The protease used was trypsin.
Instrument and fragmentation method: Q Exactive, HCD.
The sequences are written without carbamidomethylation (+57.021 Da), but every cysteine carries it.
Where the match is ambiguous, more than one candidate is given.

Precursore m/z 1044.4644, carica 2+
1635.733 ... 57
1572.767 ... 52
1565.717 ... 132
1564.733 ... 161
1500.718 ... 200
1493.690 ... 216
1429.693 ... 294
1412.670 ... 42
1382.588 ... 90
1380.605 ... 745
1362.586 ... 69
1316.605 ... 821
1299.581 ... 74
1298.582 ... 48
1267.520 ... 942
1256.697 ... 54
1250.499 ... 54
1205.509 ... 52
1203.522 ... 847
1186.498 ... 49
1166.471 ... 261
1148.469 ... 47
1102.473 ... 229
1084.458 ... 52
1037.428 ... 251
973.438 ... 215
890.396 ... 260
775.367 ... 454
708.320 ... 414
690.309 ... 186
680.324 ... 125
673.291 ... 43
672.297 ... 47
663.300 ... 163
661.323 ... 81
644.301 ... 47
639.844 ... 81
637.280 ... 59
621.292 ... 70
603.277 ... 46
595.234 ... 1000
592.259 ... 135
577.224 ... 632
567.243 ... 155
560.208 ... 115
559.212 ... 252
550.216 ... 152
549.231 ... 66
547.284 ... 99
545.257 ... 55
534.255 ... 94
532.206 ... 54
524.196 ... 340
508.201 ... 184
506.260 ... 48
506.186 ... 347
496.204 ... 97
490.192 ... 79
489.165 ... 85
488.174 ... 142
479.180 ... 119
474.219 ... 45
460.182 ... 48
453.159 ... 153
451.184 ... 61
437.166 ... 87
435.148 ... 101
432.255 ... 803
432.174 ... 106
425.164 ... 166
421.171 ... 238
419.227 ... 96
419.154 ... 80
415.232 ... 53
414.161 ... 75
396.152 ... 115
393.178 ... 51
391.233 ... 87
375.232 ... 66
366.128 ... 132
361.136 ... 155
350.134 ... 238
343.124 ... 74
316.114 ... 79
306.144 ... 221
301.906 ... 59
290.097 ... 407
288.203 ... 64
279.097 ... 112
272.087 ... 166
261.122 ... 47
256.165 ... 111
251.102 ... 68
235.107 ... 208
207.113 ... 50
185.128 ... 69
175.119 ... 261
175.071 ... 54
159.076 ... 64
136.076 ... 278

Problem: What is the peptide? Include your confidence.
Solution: SSDYAAIITEM[Oxidation]DNNDGSLR - 99%

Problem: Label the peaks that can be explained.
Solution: 595.234 b6, 1267.520 y11, 1203.522 y11-CH4SO, 1316.605 y12-CH4SO, 432.255 y4, 1380.605 y12, 577.224 b6-H2O, 775.367 y7, 708.320 b7, 290.097 b3, 506.186 b5-H2O, 524.196 b5, 1429.693 y13-CH4SO, 136.076 Y immonium, 1166.471 y10, 175.119 y1, 890.396 y8, 1037.428 y9, 421.171 int. DYAA, 350.134 int. DYA, 1102.473 y10-CH4SO, 306.144 int. YAA, 1493.690 y13, 973.438 y9-CH4SO, 235.107 int. YA, 1500.718 y14-CH4SO, 690.309 b7-H2O, 425.164 a4, 272.087 b3-H2O, 1564.733 y14, 567.243 a6, 453.159 b4, 366.128 int. SDY, 680.324 a7, 279.097 int. DY, 256.165 int. AAI, 435.148 b4-H2O, 547.284 y5, 496.204 a5, 419.227 int. YAAI, 437.166 int. SDYA, 661.323 y6, 1362.586 y12-H2O, 185.128 int. AI, 251.102 int. DY-CO, 375.232 y3, 288.203 y2, 1250.499 y11-NH3, 175.071 b2, 415.232 y4-NH3, 207.113 int. YA-CO, 1148.469 y10-H2O, 644.301 y6-NH3